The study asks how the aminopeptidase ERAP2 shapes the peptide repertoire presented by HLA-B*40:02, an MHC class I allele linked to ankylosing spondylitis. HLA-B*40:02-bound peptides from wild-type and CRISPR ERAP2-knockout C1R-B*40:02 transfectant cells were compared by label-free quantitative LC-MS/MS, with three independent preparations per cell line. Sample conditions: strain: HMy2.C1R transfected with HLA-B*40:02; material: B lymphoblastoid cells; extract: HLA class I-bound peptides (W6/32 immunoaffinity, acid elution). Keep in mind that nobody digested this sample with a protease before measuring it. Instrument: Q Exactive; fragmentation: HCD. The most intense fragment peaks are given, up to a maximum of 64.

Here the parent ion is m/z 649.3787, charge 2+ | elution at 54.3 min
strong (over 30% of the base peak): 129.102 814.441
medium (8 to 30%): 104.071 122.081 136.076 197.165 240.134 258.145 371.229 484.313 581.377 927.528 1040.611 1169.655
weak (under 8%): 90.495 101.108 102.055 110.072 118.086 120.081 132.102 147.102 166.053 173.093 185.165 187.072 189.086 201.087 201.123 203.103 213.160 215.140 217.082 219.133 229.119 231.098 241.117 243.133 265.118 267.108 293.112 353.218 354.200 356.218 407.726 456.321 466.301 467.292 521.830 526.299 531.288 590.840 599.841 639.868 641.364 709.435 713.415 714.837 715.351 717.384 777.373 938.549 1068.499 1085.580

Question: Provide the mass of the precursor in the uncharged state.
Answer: Multiplying (m/z − 1.00728) by 2 gives a neutral mass of 1296.743 Da.

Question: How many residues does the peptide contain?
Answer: Residue count: 11.

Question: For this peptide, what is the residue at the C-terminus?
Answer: That is valine (V).

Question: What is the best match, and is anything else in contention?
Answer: KELLPSVRQEV - 99%

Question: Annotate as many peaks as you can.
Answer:
y1 +V 118.086
y4 +RQE 531.288
y6 +SV 717.384
y7 +P 814.441
y7++ 407.726
y8 +L 927.528
y9 +L 1040.611
y10 +E 1169.655
b2 +KE 258.145
b3 +L 371.229
b4 +L 484.313
b10++ 590.840
y2-H2O 229.119
b2-H2O 240.134
b2-NH3 241.117
b3-H2O 353.218
b3-NH3 354.200
b4-H2O 466.301
b4-NH3 467.292
a1 101.108
a4 456.321
internal EL-CO 215.140
internal EL 243.133
internal ELL 356.218
E immonium 102.055

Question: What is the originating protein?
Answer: Ferroptosis suppressor protein 1 (AIFM2, Q9BRQ8), residues 182 to 192.